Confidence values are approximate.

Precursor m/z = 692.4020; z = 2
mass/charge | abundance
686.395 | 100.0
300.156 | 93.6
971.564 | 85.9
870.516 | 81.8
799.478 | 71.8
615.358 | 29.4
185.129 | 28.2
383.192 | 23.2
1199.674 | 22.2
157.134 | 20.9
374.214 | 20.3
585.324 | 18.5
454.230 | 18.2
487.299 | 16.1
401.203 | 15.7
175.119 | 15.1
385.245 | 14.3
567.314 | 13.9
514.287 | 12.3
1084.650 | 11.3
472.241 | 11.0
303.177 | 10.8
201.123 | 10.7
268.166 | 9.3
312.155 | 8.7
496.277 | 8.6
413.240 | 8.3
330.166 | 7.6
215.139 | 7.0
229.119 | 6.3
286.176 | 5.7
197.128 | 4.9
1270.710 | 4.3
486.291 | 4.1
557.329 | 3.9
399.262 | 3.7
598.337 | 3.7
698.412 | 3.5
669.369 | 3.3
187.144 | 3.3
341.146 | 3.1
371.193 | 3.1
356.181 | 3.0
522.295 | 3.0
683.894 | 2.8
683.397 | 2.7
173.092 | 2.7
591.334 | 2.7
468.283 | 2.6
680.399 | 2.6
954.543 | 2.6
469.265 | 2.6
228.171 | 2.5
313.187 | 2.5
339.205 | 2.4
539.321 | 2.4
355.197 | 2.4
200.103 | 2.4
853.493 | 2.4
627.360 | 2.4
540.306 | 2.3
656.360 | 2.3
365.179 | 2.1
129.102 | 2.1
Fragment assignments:
  175.119 y1 +R
  303.177 y2 +Q
  374.214 y3 +A
  487.299 y4 +I
  615.358 y5 +Q
  686.395 y6 +A
  799.478 y7 +I
  870.516 y8 +A
  971.564 y9 +T
  1084.650 y10 +L
  1199.674 y11 +D
  1270.710 y12 +A
  185.129 b2 +LA
  300.156 b3 +D
  413.240 b4 +L
  514.287 b5 +T
  585.324 b6 +A
  698.412 b7 +I
  669.369 y6-NH3
  853.493 y8-NH3
  954.543 y9-NH3
  591.334 y11-H2O++
  496.277 b5-H2O
  567.314 b6-H2O
  680.399 b7-H2O
  157.134 a2
  385.245 a4
  486.291 a5
  557.329 a6
  683.397 parent-H2O++
  683.894 parent-NH3++
  173.092 TA internal
  187.144 LT-CO internal
  197.128 LT-H2O internal
  200.103 AQ internal
  201.123 DL-CO internal
  215.139 LT internal
  229.119 DL internal
  268.166 LTA-H2O internal
  286.176 LTA internal
  312.155 DLT-H2O internal
  313.187 IAQ internal
  330.166 DLT internal
  399.262 LTAI internal
  401.203 ADLT internal
Suggested sequence: LADLTAIAQIAQR
Probability correct: 0.99
Mass error: +0.9 ppm
Explained intensity: 90%
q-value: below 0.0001
Protein match: Aminotransferase class I/II-fold pyridoxal phosphate-dependent enzyme (GPY51_20790, A0A6L9JU52)
Residues: 151-163
Measured neutral mass: 1382.789 Da

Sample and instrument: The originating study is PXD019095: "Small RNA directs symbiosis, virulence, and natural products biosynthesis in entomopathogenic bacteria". Organism of origin: Photorhabdus laumondii. The proteins were cleaved with trypsin. Instrument of acquisition: Q Exactive.